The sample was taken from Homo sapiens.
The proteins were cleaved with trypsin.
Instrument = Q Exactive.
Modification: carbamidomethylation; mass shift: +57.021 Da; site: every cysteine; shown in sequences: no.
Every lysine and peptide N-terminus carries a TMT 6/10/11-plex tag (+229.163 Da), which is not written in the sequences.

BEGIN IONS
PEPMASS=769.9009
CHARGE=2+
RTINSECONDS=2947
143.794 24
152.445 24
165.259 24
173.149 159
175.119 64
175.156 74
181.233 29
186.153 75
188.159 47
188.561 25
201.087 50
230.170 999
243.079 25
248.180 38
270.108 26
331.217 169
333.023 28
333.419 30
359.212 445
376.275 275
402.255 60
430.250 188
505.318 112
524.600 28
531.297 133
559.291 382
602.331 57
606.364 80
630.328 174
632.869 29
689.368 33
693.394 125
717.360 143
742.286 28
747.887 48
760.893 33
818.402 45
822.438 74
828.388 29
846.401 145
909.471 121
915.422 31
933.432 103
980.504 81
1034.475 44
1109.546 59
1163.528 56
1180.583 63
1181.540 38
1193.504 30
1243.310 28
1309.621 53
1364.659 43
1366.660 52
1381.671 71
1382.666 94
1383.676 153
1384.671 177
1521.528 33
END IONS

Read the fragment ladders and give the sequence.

The 2+ precursor ion, m/z 769.9009, has neutral mass 1537.787 Da.

y series (read from the C-terminus; start 19.018, water plus a proton):
y1 376.275: +357.257 = K(+229.16)
y2 505.318: +129.043 = E
y3 606.364: +101.046 = T
y4 693.394: +87.030 = S
y5 822.438: +129.044 = E
y6 909.471: +87.033 = S
y7 980.504: +71.033 = A
y8 1109.546: +129.042 = E
y9 1180.583: +71.037 = A
The last y ion falls 358.21 short of MH+, which corresponds to E with the terminal +229.16

b-ion series, N-terminus onward, starting at 1.007 (a proton):
b1 359.212: +358.205 = E with the terminal +229.16
b2 430.250: +71.038 = A
b3 559.291: +129.041 = E
b4 630.328: +71.037 = A
b5 717.360: +87.032 = S
b6 846.401: +129.041 = E
b7 933.432: +87.031 = S
b8 1034.475: +101.043 = T
b9 1163.528: +129.053 = E
Beyond the last b ion, up to the whole peptide (MH+, less water): 357.26 = K(+229.16)

The assignment is EAEASESTEK, and calculation gives its mass as 1537.788 Da.

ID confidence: 0.99
Fragment matches: 230.170 -> cleaved tag, 359.212 -> b1, 559.291 -> b3, 376.275 -> y1, 430.250 -> b2, 630.328 -> b4, 331.217 -> a1, 846.401 -> b6, 717.360 -> b5, 531.297 -> a3, 693.394 -> y4, 909.471 -> y6, 505.318 -> y2, 933.432 -> b7, 980.504 -> y7, 606.364 -> y3, 822.438 -> y5, 1180.583 -> y9, 402.255 -> a2, 1109.546 -> y8, 602.331 -> a4, 1163.528 -> b9, 201.087 -> int. AE, 818.402 -> a6, 1034.475 -> b8, 760.893 -> p-H2O²⁺, 689.368 -> a5, 915.422 -> b7-H2O, 828.388 -> b6-H2O